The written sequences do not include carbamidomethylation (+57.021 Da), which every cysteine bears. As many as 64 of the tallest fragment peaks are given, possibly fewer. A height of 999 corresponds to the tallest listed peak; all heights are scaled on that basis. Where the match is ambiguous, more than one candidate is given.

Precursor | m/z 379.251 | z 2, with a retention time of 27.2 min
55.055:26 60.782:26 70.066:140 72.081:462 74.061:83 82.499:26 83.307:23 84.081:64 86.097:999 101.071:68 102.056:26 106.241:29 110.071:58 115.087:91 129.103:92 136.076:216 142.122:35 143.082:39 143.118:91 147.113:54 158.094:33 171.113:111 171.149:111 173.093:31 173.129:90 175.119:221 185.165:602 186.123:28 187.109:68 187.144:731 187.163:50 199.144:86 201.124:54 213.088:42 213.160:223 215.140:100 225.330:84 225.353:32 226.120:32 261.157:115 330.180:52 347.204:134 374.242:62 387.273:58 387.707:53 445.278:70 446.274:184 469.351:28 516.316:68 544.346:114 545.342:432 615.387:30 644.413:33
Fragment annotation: 175.119 [y1 +R], 347.204 [y3 +TA], 446.274 [y4 +V], 545.342 [y5 +V], 644.413 [y6 +V], 213.160 [b2 +IV], 158.094 [y1-NH3], 330.180 [y3-NH3], 185.165 [a2], 171.149 [internal VV-CO], 173.093 [internal TA], 173.129 [internal VT-CO], 199.144 [internal VV], 201.124 [internal VT], 72.081 [imm(V)], 74.061 [imm(T)], 86.097 [imm(L/I)]
Putative peptide: IVVVTAR
How sure: 95%
Formula: C34H64N10O9 | Calculated monoisotopic mass: 756.4858 Da | Bonds covered: 5 of 6 | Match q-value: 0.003 | Neutral mass: 756.487 Da | Residues whose order the peaks leave open: T5-A6

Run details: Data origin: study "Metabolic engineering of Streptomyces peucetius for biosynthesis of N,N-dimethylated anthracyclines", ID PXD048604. Sample organism: Streptomyces peucetius subsp. caesius. The industrial Streptomyces peucetius strain G001 was engineered with aclarubicin and rhodomycin pathway genes and a dnrS deletion to produce N,N-dimethylated anthracyclines. Label-free quantitative proteomics of the engineered strain MAG304, grown in E1 medium and harvested after 2, 3 or 4 days, was used to check whether the P450 DoxA is abundant enough. The protease here was trypsin. Acquisition details: instrument Q Exactive HF, fragmentation HCD.